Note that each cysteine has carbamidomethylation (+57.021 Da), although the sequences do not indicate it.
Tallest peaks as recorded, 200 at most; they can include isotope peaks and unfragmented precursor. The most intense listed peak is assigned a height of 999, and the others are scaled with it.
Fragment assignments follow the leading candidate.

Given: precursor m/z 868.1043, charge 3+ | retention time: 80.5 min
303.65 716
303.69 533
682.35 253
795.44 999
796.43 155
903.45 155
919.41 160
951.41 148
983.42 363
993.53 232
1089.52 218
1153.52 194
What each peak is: 983.42 (y8); 1153.52 (y10 +GL); 682.35 (b6); 795.44 (b7 +L); 993.53 (b9 +PT); 1089.52 (y10-CH4SO)
Likeliest peptide: ERPDAILPTLGGQTGLNM[+15.9949]AM[+15.9949]ELSR
Confidence: 60%
Competing matches: something unlisted, 40%

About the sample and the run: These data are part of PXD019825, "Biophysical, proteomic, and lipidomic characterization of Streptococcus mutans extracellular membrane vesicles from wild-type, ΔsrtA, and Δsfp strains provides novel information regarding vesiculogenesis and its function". The sample was taken from Streptococcus mutans serotype C. The sample: material: cytoplasmic membrane; medium: Terleckyj defined medium; genotype: wild type. Cleavage enzyme: trypsin. What were the spectra measured on? Q Exactive HF.